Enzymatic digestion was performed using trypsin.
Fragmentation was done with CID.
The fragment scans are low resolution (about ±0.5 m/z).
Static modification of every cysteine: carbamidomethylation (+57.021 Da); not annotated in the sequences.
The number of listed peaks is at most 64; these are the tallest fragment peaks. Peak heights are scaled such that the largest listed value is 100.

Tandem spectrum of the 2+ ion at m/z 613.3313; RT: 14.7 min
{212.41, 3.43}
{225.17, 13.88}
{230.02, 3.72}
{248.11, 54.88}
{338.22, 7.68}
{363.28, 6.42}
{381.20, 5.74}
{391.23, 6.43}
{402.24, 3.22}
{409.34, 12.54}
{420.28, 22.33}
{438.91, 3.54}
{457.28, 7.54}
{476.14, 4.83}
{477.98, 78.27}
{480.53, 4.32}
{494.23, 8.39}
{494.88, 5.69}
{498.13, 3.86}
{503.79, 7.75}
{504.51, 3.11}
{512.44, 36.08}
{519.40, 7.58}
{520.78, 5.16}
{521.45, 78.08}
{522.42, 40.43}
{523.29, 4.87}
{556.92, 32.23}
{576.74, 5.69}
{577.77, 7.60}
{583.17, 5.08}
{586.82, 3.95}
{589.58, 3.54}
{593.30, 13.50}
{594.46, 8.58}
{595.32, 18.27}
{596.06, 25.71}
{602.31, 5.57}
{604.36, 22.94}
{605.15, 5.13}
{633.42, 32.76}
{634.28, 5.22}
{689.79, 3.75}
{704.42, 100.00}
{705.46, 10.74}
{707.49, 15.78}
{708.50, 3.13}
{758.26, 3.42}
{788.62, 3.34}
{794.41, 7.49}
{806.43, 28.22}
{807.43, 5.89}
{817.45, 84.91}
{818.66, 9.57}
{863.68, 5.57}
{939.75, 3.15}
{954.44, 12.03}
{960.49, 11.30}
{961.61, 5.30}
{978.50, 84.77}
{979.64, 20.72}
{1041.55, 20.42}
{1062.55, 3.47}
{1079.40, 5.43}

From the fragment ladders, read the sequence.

Precursor m/z 613.3313 at 2+ works out to 1224.648 Da neutral mass.

The y ions, taken from the C-terminus, build up from water plus a proton (19.018):
y2 248.11: +229.09 = a gap that could be D + N, or K/Q + T
y3 363.28: +115.17 = D
y4 420.28: +57.00 = G
y5 519.40: +99.12 = V
y6 633.42: +114.02 = N
y7 704.42: +71.00 = A
y8 817.45: +113.03 = L/I
y9 954.44: +136.99 = H
y10 1041.55: +87.11 = S
Between the last y ion and the whole peptide (MH+): 184.11 = a gap that could be A + L/I, or P + S

b series, read from the N-terminus, beginning at a proton (1.007):
b? 593.30: +592.29 = an open gap
b? 707.49: +114.19 = N
b? 806.43: +98.94 = V
b? 863.68: +57.25 = G
b? 978.50: +114.82 = D
b? 1079.40: +100.90 = T
Interval from the last b ion to the full peptide (MH+ less H2O): 128.24 = K/Q

These steps get as far as [184.11 Da]SHLANVGDT(K/Q), leaving the gaps open. Each L may be isoleucine.

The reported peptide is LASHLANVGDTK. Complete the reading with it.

LA weighs 184.121, for the gap of 184.11.
The peptide's calculated mass is 1224.646 Da.

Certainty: 0.99
Ions assigned:
* 248.11 = y2+
* 363.28 = y3+
* 381.20 = a4+
* 391.23 = b4-H2O+
* 402.24 = y4-H2O+
* 409.34 = b4+ or y8++
* 420.28 = y4+
* 477.98 = y9++
* 494.23 = a5+
* 512.44 = y10-H2O++
* 519.40 = y5+
* 521.45 = y10++
* 556.92 = y11++
* 593.30 = b6+
* 604.36 = precursor-H2O++
* 633.42 = y6+
* 634.28 = y6+ M+1
* 704.42 = y7+
* 705.46 = y7+ M+1
* 707.49 = b7+
* 708.50 = b7+ M+1
* 806.43 = b8+
* 807.43 = b8+ M+1
* 817.45 = y8+
* 863.68 = b9+
* 954.44 = y9+
* 960.49 = b10-H2O+
* 978.50 = b10+
* 979.64 = b10+ M+1
* 1041.55 = y10+
* 1062.55 = b11-NH3+
* 1079.40 = b11+